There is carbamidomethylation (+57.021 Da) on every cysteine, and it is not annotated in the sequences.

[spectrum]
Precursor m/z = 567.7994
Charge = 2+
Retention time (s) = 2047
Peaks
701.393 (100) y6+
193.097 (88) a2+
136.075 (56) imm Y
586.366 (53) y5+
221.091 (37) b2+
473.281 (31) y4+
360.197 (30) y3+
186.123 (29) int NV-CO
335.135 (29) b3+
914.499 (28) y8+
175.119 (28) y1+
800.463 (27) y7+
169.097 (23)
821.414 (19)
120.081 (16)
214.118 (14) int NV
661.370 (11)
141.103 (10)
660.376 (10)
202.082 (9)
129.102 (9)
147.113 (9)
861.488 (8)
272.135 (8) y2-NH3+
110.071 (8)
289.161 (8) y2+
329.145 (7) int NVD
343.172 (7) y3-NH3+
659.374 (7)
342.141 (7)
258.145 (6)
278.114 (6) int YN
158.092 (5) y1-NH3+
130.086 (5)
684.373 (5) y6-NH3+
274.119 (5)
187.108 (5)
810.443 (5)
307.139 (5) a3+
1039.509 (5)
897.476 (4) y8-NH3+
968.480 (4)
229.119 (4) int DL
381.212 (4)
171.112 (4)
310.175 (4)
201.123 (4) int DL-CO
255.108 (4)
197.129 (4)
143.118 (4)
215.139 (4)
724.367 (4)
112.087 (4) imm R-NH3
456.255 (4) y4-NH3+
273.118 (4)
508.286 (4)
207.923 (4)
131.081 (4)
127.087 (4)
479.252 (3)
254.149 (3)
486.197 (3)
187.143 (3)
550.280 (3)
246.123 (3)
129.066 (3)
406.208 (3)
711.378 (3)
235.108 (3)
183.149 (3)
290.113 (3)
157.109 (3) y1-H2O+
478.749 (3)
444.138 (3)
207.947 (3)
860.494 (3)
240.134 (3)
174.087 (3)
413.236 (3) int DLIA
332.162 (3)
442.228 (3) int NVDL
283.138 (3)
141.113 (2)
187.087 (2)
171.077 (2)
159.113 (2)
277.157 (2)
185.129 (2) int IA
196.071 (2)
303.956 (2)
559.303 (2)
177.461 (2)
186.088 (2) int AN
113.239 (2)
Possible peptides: {"GYNVDLIANR": "99%"}
Mods: none
Mass error: +1.2 ppm
Share of listed intensity explained: 67%
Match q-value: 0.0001
Neutral mass: 1133.584 Da
Residues whose order the peaks leave open: G1-Y2

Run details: The proteins had been digested by trypsin. Acquisition: HCD on Q Exactive.